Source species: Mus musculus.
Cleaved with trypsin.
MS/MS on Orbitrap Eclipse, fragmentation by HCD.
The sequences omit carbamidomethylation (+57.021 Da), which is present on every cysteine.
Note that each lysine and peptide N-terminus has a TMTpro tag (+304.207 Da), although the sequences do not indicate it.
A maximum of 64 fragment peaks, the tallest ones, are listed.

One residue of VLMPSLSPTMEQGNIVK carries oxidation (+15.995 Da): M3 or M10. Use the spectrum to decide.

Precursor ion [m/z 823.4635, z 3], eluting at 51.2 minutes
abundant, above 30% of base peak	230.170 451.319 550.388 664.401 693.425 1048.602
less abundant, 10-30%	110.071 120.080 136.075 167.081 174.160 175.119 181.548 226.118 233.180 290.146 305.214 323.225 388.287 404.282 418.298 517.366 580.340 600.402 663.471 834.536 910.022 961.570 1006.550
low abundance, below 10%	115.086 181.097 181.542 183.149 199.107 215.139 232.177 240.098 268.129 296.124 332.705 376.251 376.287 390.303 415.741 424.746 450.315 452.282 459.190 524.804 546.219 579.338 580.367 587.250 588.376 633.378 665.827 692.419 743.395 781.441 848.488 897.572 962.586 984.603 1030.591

On the basis of b3 at 664.401, b6 at 961.570 and b7 at 1048.602, the site that fits is M3, not M10. It sits on M3: VLM(+15.99)PSLSPTMEQGNIVK.

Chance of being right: 99%
Fragment ions: tag ion (305.214); a1 (376.287); b1 (404.282); y1 (451.319); internal PTME (459.190); b2 (517.366); y2 (550.388); internal PTMEQ (587.250); b3-CH4SO (600.402); y3 (663.471); b3 (664.401); y5 (834.536); b5 (848.488); b6-CH4SO (897.572); b6 (961.570); y6 (962.586); b7-CH4SO (984.603); b7-H2O (1030.591); b7 (1048.602)